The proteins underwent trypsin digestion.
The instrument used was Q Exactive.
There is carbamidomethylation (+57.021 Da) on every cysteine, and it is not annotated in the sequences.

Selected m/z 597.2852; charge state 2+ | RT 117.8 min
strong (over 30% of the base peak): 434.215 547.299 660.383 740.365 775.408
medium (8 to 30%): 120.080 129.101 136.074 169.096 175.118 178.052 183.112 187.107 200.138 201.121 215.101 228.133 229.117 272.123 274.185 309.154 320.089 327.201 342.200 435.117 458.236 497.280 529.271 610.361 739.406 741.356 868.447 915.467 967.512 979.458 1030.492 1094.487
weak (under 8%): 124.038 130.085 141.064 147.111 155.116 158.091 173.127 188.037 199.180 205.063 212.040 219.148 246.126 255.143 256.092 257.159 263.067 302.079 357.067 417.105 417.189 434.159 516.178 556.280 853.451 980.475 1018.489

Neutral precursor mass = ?
1192.556 Da = 2 × (m/z − 1.00728).

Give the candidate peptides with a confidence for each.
{"VDGM[+15.9949]DILCVR": 0.99}

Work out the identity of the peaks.
y1-NH3 at 158.091, y1 at 175.118, a2 at 187.107, GM[+15.9949] internal at 205.063, b2 at 215.101, y2-NH3 at 257.159, M[+15.9949]D internal at 263.067, b3 at 272.123, y2 at 274.185, DGM[+15.9949] internal at 320.089, y3-NH3 at 417.189, y3 at 434.215, DGM[+15.9949]D internal at 435.117, b5-H2O at 516.178, y4 at 547.299, y5 at 660.383, y6 at 775.408, y8-CH4SO at 915.467, y8 at 979.458, y9-CH4SO at 1030.492, y9 at 1094.487
Further peaks fit a co-eluting peptide: IDIIPNPQER (2+), giving b2 at 229.117, b3 at 342.200, y4 at 529.271, y6 at 740.365, y7 at 853.451